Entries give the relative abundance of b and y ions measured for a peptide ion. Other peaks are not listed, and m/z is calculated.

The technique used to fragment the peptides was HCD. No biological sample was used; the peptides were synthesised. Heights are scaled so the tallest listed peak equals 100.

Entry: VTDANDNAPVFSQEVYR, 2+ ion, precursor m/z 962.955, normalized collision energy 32
175.12 4 y1
201.12 3 b2
316.15 6 b3
338.18 6 y2
387.19 2 b4
437.25 6 y3
501.23 2 b5
562.79 2 y9 2+
566.29 4 y4
616.26 2 b6
694.35 4 y5
781.38 16 y6
801.34 4 b8
928.45 20 y7
1027.52 5 y8
1124.57 100 y9
1195.61 16 y10
1309.65 13 y11
1424.68 9 y12
1538.72 6 y13
1609.76 1 y14
1724.79 1 y15

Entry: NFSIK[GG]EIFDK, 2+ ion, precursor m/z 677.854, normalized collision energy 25
147.11 8 y1
262.12 43 b2
349.15 9 b3
409.21 19 y3
447.24 2 y6 2+
462.23 2 b4
503.78 3 y7 2+
522.29 8 y4
547.29 27 b8 2+
620.83 47 y9 2+
651.33 18 y5
704.37 7 b5
833.42 5 b6
893.47 41 y6
946.50 11 b7
1006.56 22 y7
1093.59 100 y8
1208.59 7 b9
1240.66 1 y9

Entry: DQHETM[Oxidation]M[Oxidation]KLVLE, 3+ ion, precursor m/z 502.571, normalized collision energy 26
148.06 100 y1
244.09 4 b2
261.14 33 y2
379.64 2 b6 2+
381.15 4 b3
453.16 2 b7 2+
510.19 4 b4
517.21 12 b8 2+
573.75 51 b9 2+
601.39 4 y5
611.24 6 b5
623.28 93 b10 2+
631.81 3 y10 2+
679.83 33 b11 2+
748.43 3 y6
758.28 3 b6
905.31 6 b7

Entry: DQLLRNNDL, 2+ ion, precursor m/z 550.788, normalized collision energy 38
132.10 10 y1
244.09 100 b2
247.13 7 y2
357.18 14 b3
626.36 6 b5
631.32 40 y5
740.40 4 b6
744.40 80 y6
854.45 10 b7
857.48 73 y7
969.47 17 b8

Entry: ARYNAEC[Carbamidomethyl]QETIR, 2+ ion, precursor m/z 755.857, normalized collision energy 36
175.12 100 y1
228.15 28 b2
288.20 16 y2
389.25 47 y3
433.18 5 b7 2+
505.25 13 b4
518.29 14 y4
561.74 6 b9 2+
576.29 12 b5
646.35 17 y5
705.33 62 b6
720.34 5 y11 2+
806.38 65 y6
865.36 21 b7
935.43 40 y7
993.42 18 b8
1006.46 51 y8
1120.51 41 y9
1122.46 47 b9
1223.51 27 b10
1283.57 72 y10
1336.59 16 b11

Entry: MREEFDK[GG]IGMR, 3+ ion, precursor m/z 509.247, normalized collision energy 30
175.12 12 y1
238.64 2 y4 2+
288.15 3 b2
306.16 6 y2
359.71 7 y5 2+
363.18 100 y3
476.26 66 y4
490.75 1 y7 2+
525.74 11 b7 2+
546.23 19 b4
693.30 13 b5
697.85 4 y10 2+
718.40 8 y5
808.33 32 b6
833.43 6 y6
1050.47 7 b7